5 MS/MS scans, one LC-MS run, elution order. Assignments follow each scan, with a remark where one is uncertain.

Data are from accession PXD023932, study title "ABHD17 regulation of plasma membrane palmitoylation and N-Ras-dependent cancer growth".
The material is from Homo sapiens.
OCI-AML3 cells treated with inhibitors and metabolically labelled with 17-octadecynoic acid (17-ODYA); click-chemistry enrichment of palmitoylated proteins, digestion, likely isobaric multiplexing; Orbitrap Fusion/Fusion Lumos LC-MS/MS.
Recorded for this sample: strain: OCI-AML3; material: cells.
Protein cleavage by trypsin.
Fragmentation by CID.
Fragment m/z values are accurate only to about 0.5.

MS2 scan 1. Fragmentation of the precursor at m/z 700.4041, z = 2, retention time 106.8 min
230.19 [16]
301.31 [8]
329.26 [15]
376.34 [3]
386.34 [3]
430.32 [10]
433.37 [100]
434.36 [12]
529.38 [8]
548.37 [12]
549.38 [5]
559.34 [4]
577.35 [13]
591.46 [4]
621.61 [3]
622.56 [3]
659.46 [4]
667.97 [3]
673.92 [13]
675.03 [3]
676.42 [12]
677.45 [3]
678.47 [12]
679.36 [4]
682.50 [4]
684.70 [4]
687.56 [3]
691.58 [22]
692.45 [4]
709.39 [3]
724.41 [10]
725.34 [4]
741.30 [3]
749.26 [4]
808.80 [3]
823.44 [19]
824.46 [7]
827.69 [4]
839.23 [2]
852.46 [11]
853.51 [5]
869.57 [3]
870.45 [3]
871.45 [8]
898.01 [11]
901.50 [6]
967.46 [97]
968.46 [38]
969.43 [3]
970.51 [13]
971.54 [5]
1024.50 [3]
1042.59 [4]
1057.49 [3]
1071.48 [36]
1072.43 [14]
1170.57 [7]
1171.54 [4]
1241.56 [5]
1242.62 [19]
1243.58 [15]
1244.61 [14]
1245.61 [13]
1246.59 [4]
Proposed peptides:
* (tmt)-VTFFQN(deam)GK(tmt) (0.99)
PTMs: a TMT 6/10/11-plex tag on the N-terminus, deamidation on N6 and a TMT 6/10/11-plex tag on K8
Matched intensity: 66%
Observed mass: 1398.794 Da
Peak assignments:
230.19 [16] (none)
301.31 [8] (a1)
329.26 [15] (b1)
376.34 [3] (y1)
386.34 [3] (none)
430.32 [10] (b2)
433.37 [100] (y2)
434.36 [12] (y2 iso1)
529.38 [8] (none)
548.37 [12] (y3)
549.38 [5] (none)
559.34 [4] (b3-H2O)
577.35 [13] (b3)
591.46 [4] (none)
621.61 [3] (none)
622.56 [3] (none)
659.46 [4] (none)
667.97 [3] (none)
673.92 [13] (none)
675.03 [3] (none)
676.42 [12] (y4)
677.45 [3] (y4 iso1)
678.47 [12] (none)
679.36 [4] (none)
682.50 [4] (none)
684.70 [4] (none)
687.56 [3] (none)
691.58 [22] (precursor-H2O++)
692.45 [4] (none)
709.39 [3] (none)
724.41 [10] (b4)
725.34 [4] (b4 iso1)
741.30 [3] (none)
749.26 [4] (none)
808.80 [3] (none)
823.44 [19] (y5)
824.46 [7] (none)
827.69 [4] (none)
839.23 [2] (none)
852.46 [11] (b5)
853.51 [5] (b5 iso1)
869.57 [3] (none)
870.45 [3] (none)
871.45 [8] (none)
898.01 [11] (none)
901.50 [6] (none)
967.46 [97] (b6)
968.46 [38] (b6 iso1)
969.43 [3] (none)
970.51 [13] (y6)
971.54 [5] (y6 iso1)
1024.50 [3] (b7)
1042.59 [4] (none)
1057.49 [3] (none)
1071.48 [36] (y7)
1072.43 [14] (y7 iso1)
1170.57 [7] (none)
1171.54 [4] (none)
1241.56 [5] (none)
1242.62 [19] (none)
1243.58 [15] (none)
1244.61 [14] (none)
1245.61 [13] (none)
1246.59 [4] (none)

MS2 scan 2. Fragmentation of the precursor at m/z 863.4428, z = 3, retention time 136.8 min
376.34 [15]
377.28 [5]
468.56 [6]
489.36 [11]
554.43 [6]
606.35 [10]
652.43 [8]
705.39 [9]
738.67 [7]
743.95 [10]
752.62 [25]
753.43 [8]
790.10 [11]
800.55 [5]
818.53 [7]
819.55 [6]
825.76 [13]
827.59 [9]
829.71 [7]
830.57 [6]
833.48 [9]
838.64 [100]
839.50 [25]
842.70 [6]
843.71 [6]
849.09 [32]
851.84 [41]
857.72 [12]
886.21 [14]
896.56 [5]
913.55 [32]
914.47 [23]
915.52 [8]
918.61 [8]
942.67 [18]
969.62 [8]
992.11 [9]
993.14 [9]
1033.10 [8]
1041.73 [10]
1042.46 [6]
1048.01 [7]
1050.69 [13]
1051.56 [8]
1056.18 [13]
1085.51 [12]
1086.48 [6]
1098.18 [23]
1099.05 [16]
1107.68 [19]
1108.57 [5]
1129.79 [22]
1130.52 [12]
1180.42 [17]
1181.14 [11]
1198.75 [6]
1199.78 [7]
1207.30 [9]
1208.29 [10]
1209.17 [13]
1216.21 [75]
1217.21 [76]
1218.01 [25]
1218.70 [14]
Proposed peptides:
* (tmt)-TFQVLGNLYSEGDC(cam)TYLK(tmt) + a sodium ion in place of a proton (+21.982 Da) (site open) (0.90)
Protein match: Methylcrotonoyl-CoA carboxylase subunit alpha, mitochondrial (MCCC1, Q96RQ3)
Observed mass: 2587.307 Da
Peak assignments:
376.34 [15] (y1)
377.28 [5] (none)
468.56 [6] (none)
489.36 [11] (y2)
554.43 [6] (y7++)
606.35 [10] (b3)
652.43 [8] (y3)
705.39 [9] (b4)
738.67 [7] (none)
743.95 [10] (y10++)
752.62 [25] (none)
753.43 [8] (none)
790.10 [11] (none)
800.55 [5] (none)
818.53 [7] (b5)
819.55 [6] (none)
825.76 [13] (none)
827.59 [9] (none)
829.71 [7] (b13-H2O++)
830.57 [6] (none)
833.48 [9] (none)
838.64 [100] (b13++)
839.50 [25] (none)
842.70 [6] (none)
843.71 [6] (none)
849.09 [32] (none)
851.84 [41] (none)
857.72 [12] (none)
886.21 [14] (y13++)
896.56 [5] (y5-NH3)
913.55 [32] (y5)
914.47 [23] (y5 iso1)
915.52 [8] (none)
918.61 [8] (b14++)
942.67 [18] (y14++)
969.62 [8] (none)
992.11 [9] (y15++)
993.14 [9] (none)
1033.10 [8] (none)
1041.73 [10] (b16-H2O++)
1042.46 [6] (none)
1048.01 [7] (none)
1050.69 [13] (y6 or b16++)
1051.56 [8] (none)
1056.18 [13] (y16++)
1085.51 [12] (none)
1086.48 [6] (none)
1098.18 [23] (b17-H2O++)
1099.05 [16] (none)
1107.68 [19] (y7)
1108.57 [5] (y7 iso1)
1129.79 [22] (y17++)
1130.52 [12] (none)
1180.42 [17] (none)
1181.14 [11] (none)
1198.75 [6] (none)
1199.78 [7] (none)
1207.30 [9] (none)
1208.29 [10] (none)
1209.17 [13] (none)
1216.21 [75] (none)
1217.21 [76] (none)
1218.01 [25] (none)
1218.70 [14] (y8-H2O)

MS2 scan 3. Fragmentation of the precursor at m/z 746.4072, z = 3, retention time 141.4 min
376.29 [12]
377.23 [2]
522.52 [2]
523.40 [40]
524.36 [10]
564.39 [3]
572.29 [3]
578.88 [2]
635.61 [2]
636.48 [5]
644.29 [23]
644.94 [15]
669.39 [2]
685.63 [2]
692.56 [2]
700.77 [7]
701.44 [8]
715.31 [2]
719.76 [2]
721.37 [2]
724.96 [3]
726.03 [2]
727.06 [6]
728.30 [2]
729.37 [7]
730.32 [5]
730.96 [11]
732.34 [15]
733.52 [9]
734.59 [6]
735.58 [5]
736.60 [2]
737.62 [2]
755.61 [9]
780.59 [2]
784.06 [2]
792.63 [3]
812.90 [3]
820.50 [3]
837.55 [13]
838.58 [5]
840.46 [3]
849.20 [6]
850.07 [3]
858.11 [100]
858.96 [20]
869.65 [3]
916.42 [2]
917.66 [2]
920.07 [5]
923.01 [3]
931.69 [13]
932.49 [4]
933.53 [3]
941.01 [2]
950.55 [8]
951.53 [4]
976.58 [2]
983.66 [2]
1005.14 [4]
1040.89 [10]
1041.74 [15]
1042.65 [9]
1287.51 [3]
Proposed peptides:
* (tmt)-NN(deam)LC(cam)PSGSNIISNLFK(tmt) (0.50)
* (tmt)-N(deam)NLC(cam)PSGSNIISNLFK(tmt) (0.45)
Too few site-determining ions to place the modification firmly.
Protein match: CD81 antigen (CD81, P60033)
Observed mass: 2236.200 Da
Peak assignments (top candidate):
376.29 [12] (y1)
377.23 [2] (y1 iso1)
522.52 [2] (none)
523.40 [40] (y2)
524.36 [10] (y2 iso1)
564.39 [3] (none)
572.29 [3] (b3)
578.88 [2] (none)
635.61 [2] (none)
636.48 [5] (y3)
644.29 [23] (b10++)
644.94 [15] (none)
669.39 [2] (none)
685.63 [2] (none)
692.56 [2] (none)
700.77 [7] (none)
701.44 [8] (none)
715.31 [2] (none)
719.76 [2] (none)
721.37 [2] (none)
724.96 [3] (none)
726.03 [2] (none)
727.06 [6] (none)
728.30 [2] (none)
729.37 [7] (none)
730.32 [5] (none)
730.96 [11] (none)
732.34 [15] (b4)
733.52 [9] (none)
734.59 [6] (none)
735.58 [5] (none)
736.60 [2] (none)
737.62 [2] (none)
755.61 [9] (none)
780.59 [2] (none)
784.06 [2] (none)
792.63 [3] (none)
812.90 [3] (none)
820.50 [3] (y5-NH3)
837.55 [13] (y5)
838.58 [5] (y5 iso1)
840.46 [3] (none)
849.20 [6] (none)
850.07 [3] (none)
858.11 [100] (b14++)
858.96 [20] (none)
869.65 [3] (none)
916.42 [2] (none)
917.66 [2] (none)
920.07 [5] (none)
923.01 [3] (none)
931.69 [13] (b15++)
932.49 [4] (none)
933.53 [3] (none)
941.01 [2] (none)
950.55 [8] (y6)
951.53 [4] (y6 iso1)
976.58 [2] (none)
983.66 [2] (none)
1005.14 [4] (none)
1040.89 [10] (none)
1041.74 [15] (none)
1042.65 [9] (none)
1287.51 [3] (b10)

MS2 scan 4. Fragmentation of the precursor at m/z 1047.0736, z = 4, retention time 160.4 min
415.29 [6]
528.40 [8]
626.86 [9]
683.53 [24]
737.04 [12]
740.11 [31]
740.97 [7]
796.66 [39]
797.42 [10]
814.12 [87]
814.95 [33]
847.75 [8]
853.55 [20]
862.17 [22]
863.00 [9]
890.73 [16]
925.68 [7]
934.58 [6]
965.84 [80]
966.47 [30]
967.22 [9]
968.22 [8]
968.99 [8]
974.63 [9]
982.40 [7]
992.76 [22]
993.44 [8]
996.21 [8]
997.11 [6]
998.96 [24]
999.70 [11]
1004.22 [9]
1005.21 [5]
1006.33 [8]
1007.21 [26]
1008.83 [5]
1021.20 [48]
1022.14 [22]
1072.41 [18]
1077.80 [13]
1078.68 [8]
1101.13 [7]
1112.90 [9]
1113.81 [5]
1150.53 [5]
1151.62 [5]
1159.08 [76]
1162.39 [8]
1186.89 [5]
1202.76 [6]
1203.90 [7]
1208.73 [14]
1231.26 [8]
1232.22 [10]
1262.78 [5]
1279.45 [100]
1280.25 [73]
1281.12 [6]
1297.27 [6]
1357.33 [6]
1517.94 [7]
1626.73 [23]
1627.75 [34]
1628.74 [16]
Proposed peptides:
* (tmt)-TLLEGPDPAELLLMGSYLGK(tmt)PGPPQPAPAPEGQDLR selected as M+2 (0.90)
PTMs: a TMT 6/10/11-plex tag on the N-terminus and a TMT 6/10/11-plex tag on K20
Matched intensity: 45%
Protein match: Nuclear envelope pore membrane protein POM 121C (POM121C, A8CG34)
Observed mass: 4184.265 Da (M+2 peak)
Peak assignments:
415.29 [6] (none)
528.40 [8] (none)
626.86 [9] (b10++)
683.53 [24] (b11++)
737.04 [12] (y14++)
740.11 [31] (b12++)
740.97 [7] (none)
796.66 [39] (none)
797.42 [10] (none)
814.12 [87] (y16++ or y7)
814.95 [33] (none)
847.75 [8] (none)
853.55 [20] (none)
862.17 [22] (b14++)
863.00 [9] (none)
890.73 [16] (b15++)
925.68 [7] (none)
934.58 [6] (none)
965.84 [80] (none)
966.47 [30] (none)
967.22 [9] (none)
968.22 [8] (none)
968.99 [8] (none)
974.63 [9] (none)
982.40 [7] (y9)
992.76 [22] (y17++)
993.44 [8] (none)
996.21 [8] (none)
997.11 [6] (none)
998.96 [24] (none)
999.70 [11] (none)
1004.22 [9] (none)
1005.21 [5] (none)
1006.33 [8] (none)
1007.21 [26] (none)
1008.83 [5] (none)
1021.20 [48] (y18++ or y27+++)
1022.14 [22] (none)
1072.41 [18] (b18++)
1077.80 [13] (y19++)
1078.68 [8] (none)
1101.13 [7] (none)
1112.90 [9] (none)
1113.81 [5] (none)
1150.53 [5] (y11)
1151.62 [5] (y11 iso1)
1159.08 [76] (y20++)
1162.39 [8] (none)
1186.89 [5] (none)
1202.76 [6] (y21++)
1203.90 [7] (none)
1208.73 [14] (none)
1231.26 [8] (y22++)
1232.22 [10] (none)
1262.78 [5] (none)
1279.45 [100] (b20++)
1280.25 [73] (none)
1281.12 [6] (none)
1297.27 [6] (none)
1357.33 [6] (none)
1517.94 [7] (none)
1626.73 [23] (y16)
1627.75 [34] (none)
1628.74 [16] (none)

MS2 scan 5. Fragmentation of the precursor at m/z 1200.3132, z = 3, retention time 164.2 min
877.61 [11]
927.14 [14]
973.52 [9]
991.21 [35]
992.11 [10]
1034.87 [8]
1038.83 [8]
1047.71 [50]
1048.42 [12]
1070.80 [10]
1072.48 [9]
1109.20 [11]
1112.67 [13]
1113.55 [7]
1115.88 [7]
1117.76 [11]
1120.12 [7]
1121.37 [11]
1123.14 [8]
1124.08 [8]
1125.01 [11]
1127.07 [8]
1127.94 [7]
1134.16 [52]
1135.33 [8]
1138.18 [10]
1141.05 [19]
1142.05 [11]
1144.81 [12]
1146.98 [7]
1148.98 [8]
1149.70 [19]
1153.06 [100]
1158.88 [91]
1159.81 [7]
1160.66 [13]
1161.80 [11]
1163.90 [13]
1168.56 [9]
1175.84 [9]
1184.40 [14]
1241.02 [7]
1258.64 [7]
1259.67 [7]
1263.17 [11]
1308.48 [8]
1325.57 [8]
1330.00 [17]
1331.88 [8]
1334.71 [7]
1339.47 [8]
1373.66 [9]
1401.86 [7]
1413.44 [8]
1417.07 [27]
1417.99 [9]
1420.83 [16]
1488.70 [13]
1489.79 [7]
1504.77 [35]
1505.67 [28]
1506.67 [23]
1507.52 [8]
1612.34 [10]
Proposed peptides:
* (tmt)-LEDSLWVSLTDQHVQLPMAMTAENLAVK(tmt) selected as M+1 (0.45)
* (tmt)-LEDSLWVSLTDQHVQLPMAMTAEN(deam)LAVK(tmt) (0.05)
The extra dalton could be deamidation or an isotope peak.
Observed mass: 3597.918 Da (M+1 peak)
Peak assignments (top candidate):
877.61 [11] (b13++)
927.14 [14] (b14++)
973.52 [9] (y7 or b6)
991.21 [35] (b15++)
992.11 [10] (none)
1034.87 [8] (none)
1038.83 [8] (none)
1047.71 [50] (b16++)
1048.42 [12] (none)
1070.80 [10] (none)
1072.48 [9] (b7)
1109.20 [11] (none)
1112.67 [13] (none)
1113.55 [7] (none)
1115.88 [7] (none)
1117.76 [11] (none)
1120.12 [7] (none)
1121.37 [11] (none)
1123.14 [8] (none)
1124.08 [8] (none)
1125.01 [11] (none)
1127.07 [8] (none)
1127.94 [7] (none)
1134.16 [52] (none)
1135.33 [8] (none)
1138.18 [10] (none)
1141.05 [19] (none)
1142.05 [11] (none)
1144.81 [12] (none)
1146.98 [7] (none)
1148.98 [8] (none)
1149.70 [19] (none)
1153.06 [100] (b18-H2O++ or b18-NH3++)
1158.88 [91] (none)
1159.81 [7] (none)
1160.66 [13] (none)
1161.80 [11] (none)
1163.90 [13] (y19++)
1168.56 [9] (none)
1175.84 [9] (none)
1184.40 [14] (none)
1241.02 [7] (none)
1258.64 [7] (y10-H2O)
1259.67 [7] (none)
1263.17 [11] (none)
1308.48 [8] (none)
1325.57 [8] (none)
1330.00 [17] (none)
1331.88 [8] (none)
1334.71 [7] (none)
1339.47 [8] (none)
1373.66 [9] (b10)
1401.86 [7] (none)
1413.44 [8] (b23++)
1417.07 [27] (none)
1417.99 [9] (none)
1420.83 [16] (none)
1488.70 [13] (b11)
1489.79 [7] (b11 iso1)
1504.77 [35] (y12)
1505.67 [28] (y12 iso1)
1506.67 [23] (none)
1507.52 [8] (none)
1612.34 [10] (none)